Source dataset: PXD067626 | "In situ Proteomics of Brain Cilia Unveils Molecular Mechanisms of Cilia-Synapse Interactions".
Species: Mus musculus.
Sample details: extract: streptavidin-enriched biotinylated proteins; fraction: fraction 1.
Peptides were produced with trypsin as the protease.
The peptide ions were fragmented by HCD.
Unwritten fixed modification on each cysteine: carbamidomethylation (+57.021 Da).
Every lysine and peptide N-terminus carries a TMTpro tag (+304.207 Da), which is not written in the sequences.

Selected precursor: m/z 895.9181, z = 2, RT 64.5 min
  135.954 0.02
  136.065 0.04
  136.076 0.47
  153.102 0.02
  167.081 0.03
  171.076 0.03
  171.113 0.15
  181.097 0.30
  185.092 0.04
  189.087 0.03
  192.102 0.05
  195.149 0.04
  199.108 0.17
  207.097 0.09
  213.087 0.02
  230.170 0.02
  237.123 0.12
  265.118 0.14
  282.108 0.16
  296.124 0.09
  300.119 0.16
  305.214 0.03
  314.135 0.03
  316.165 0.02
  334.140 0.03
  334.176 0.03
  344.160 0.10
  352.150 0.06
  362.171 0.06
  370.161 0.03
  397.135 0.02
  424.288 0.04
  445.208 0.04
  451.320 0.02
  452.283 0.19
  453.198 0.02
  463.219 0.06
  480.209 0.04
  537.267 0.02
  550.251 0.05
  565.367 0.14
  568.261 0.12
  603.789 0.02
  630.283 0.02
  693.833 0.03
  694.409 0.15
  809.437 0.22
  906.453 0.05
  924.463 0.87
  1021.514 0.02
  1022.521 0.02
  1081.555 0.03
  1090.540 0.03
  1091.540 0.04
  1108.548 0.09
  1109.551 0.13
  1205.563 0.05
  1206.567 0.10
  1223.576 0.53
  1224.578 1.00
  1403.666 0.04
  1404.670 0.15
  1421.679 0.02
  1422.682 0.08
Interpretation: FLEDDPSDPTYTS
Match probability: 0.99
Intensity explained: 71%; Cleavages seen: 10 of 12; Species: Mus musculus; Neutral mass: 1789.822 Da; Peptide ends: one end was not made by the enzyme; Stretches of unproven order: P9-T10, T12-S13
Assignments:
136.076 → immonium Y
167.081 → int PS-H2O
171.113 → int PT-CO
181.097 → int PT-H2O
185.092 → int PS
189.087 → y2-H2O
199.108 → int PT
207.097 → y2
213.087 → int DP
237.123 → int TY-CO
265.118 → int TY
282.108 → int DPS-H2O
296.124 → int DPT-H2O
300.119 → int DPS
305.214 → whole tag
314.135 → int DPT
344.160 → int PTY-H2O
352.150 → y3-H2O
362.171 → int PTY
370.161 → y3
424.288 → a1
452.283 → b1
453.198 → y4-H2O
463.219 → int PTYT
550.251 → y5-H2O
565.367 → b2
568.261 → y5
694.409 → b3
809.437 → b4
906.453 → b5-H2O
924.463 → b5
1021.514 → b6
1022.521 → b6 iso1
1090.540 → b7-H2O
1108.548 → b7
1205.563 → b8-H2O
1223.576 → b8
1403.666 → b10-H2O
1421.679 → b10